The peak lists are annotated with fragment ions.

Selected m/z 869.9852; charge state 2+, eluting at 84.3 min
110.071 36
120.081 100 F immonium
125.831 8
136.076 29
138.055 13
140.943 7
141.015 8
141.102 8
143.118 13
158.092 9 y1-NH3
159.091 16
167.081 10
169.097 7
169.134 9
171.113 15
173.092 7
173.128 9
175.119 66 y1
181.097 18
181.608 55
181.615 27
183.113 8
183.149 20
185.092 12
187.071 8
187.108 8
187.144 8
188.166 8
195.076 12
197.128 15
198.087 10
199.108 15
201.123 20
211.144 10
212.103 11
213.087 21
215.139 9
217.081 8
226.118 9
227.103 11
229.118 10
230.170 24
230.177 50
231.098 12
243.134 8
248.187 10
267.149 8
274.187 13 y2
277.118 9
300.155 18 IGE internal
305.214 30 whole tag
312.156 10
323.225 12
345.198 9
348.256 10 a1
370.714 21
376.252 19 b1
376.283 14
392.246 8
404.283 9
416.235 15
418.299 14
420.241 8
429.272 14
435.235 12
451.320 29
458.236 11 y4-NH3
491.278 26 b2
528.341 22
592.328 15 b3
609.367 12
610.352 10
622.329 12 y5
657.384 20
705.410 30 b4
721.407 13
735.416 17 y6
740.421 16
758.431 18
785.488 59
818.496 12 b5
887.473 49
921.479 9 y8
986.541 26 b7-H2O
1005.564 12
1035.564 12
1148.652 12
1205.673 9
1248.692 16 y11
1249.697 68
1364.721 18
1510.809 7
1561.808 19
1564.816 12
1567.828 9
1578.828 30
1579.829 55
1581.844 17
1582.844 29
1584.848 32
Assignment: (+304.21)-ADTLIGEIFNSVR - confident
Error: -1.6 ppm
Share of listed intensity explained: 24%
Cleavages seen: 9 of 12
Organism: Homo sapiens

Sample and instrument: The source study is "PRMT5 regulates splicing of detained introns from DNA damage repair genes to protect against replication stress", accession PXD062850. Sample source (organism): Homo sapiens. Conditions of this sample: material: Merkel cell carcinoma cells. Enzyme used for proteolysis: trypsin. Instrument used: Orbitrap Eclipse. Fragmentation used: HCD.